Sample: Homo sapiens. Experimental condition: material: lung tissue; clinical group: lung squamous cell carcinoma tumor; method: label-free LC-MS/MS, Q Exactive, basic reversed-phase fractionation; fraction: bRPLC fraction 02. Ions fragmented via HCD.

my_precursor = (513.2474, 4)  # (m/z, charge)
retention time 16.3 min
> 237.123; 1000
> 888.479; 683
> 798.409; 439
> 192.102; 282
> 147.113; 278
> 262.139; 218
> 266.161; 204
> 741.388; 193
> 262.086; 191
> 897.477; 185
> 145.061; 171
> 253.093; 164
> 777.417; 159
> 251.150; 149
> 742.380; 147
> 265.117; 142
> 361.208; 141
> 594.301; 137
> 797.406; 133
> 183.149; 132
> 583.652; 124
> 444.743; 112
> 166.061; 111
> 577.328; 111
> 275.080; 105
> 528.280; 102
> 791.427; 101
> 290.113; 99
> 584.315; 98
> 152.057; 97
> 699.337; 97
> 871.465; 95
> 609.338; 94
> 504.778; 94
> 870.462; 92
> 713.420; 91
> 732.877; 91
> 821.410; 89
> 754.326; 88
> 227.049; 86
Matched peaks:
mz,ion
888.479,y8
147.113,y1
262.139,y2
741.388,y13++
145.061,b1
361.208,y3
444.743,y8++
528.280,int(PSNTK)
791.427,y7
290.113,b2-H2O
871.465,y8-H2O iso1
870.462,y8-H2O
732.877,y13-NH3++
821.410,y14++
Ranked matches:
1. (carb)-TYTC(cam)NVDHKPSNTKVDK: confident
Modified residues: carbamylation on the N-terminus and carbamidomethylation on C4
Formula: C85H136N26O31S
Theoretical neutral mass: 2048.9586 Da
Error: +0.9 ppm
Bonds covered: 8 of 16
Order taken from the database: Y2-T3, N5-K9, S11-K14